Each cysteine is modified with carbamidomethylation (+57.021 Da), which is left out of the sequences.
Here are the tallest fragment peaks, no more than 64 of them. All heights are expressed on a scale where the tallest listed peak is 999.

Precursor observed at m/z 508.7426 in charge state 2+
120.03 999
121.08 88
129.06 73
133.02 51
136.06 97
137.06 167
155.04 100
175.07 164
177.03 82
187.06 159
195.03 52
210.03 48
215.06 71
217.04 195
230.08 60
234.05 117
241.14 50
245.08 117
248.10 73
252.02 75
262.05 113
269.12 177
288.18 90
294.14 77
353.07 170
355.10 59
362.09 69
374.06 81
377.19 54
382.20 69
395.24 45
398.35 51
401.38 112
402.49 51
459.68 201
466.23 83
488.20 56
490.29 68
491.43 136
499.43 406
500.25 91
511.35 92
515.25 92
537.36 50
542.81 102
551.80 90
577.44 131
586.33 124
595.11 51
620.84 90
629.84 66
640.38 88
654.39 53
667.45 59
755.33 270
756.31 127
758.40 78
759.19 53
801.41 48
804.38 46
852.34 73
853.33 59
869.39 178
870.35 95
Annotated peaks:
y1	155.04
y2	269.12
y3	382.20
y4	511.35
y5	640.38
y6	755.33
y7	869.39
b2	262.05
b3	377.19
y1-H2O	137.06
y2-NH3	252.02
y7-NH3	852.34
b2-NH3	245.08
b4-H2O	488.20
a2	234.05
prec-H2O++	499.43
y6 isotope	756.31
y7 isotope	870.35
Proposed sequence: FNDEEINK[Label:13C(6)15N(2)]
Certainty: 0.99
Formula: C37[13C]6H65N9[15N]2O17
Monoisotopic mass: 1015.4702 Da
Precursor mass error: +0.5 ppm
Cleavages seen: 7 of 7
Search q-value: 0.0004

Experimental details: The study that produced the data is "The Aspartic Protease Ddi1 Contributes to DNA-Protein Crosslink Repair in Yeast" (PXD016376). Biological source: Saccharomyces cerevisiae. Conditions of this sample: material: chromatin fraction. The digesting enzyme was trypsin. Recorded with HCD fragmentation (instrument: Orbitrap Fusion). Fragments were measured at unit resolution, so match them within 0.5 m/z.